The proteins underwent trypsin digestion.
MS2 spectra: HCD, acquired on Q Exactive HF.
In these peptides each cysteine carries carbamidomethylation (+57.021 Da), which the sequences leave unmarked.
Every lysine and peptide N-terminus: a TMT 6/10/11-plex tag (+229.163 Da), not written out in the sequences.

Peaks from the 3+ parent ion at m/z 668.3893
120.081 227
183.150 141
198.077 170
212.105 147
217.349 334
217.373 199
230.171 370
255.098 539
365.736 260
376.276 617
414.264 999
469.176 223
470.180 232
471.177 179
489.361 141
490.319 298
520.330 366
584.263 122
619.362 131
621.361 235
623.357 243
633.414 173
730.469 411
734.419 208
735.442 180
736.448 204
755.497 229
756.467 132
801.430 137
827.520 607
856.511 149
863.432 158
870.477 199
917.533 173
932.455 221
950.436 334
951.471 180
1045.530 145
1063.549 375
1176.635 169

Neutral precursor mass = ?
2002.146 Da, i.e. (m/z − 1.00728) × 3.

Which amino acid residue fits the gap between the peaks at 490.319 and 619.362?
The peaks are 129.043 apart, matching glutamate (E) with residue mass 129.043.

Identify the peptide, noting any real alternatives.
FLEDESLLPPLGSK
Est. probability: 99%
Runners-up: -

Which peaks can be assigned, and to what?
immonium F 120.081, whole tag 230.171, y5++ 365.736, y1 376.276, y6++ 414.264, b2 490.319, y3 520.330, b3 619.362, y4 633.414, y5 730.469, y6 827.520, b5 863.432, b6-H2O 932.455, b7-H2O 1045.530, b7 1063.549, b8 1176.635